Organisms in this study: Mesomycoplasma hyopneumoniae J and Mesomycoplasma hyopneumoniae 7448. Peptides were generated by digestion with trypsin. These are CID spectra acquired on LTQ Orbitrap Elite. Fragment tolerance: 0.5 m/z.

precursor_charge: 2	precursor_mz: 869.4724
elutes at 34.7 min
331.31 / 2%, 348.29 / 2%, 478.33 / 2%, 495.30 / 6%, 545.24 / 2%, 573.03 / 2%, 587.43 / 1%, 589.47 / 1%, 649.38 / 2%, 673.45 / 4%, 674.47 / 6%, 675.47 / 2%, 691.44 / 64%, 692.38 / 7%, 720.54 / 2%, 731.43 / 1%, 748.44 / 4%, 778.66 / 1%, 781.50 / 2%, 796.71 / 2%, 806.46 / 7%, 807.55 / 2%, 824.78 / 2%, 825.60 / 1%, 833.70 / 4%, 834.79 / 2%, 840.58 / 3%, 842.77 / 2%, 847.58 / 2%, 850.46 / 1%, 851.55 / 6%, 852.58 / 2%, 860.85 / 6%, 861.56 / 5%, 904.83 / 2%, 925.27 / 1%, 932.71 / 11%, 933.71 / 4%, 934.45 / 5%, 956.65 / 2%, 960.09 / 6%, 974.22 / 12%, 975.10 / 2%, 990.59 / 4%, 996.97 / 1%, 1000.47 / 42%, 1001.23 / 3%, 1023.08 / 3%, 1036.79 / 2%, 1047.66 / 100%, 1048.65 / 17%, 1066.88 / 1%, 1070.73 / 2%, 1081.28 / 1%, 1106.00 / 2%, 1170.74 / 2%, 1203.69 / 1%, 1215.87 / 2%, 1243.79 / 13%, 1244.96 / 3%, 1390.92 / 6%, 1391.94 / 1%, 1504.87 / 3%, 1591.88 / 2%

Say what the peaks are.
348.29 y3
495.30 y4
691.44 y6
806.46 y7
990.59 y9
748.44 b7
861.56 b8
932.71 b9
1047.66 b10
1243.79 b12
1390.92 b13
1504.87 b14
1591.88 b15
331.31 y3-17
673.45 y6-18
674.47 y6-17
675.47 y6-17 iso1
692.38 y6 iso1
807.55 y7 iso1
933.71 b9 iso1
1048.65 b10 iso1
1244.96 b12 iso1
1391.94 b13 iso1

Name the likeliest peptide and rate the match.
(pyro)-QAPVRNVLADPVFNSK
Conf.: very high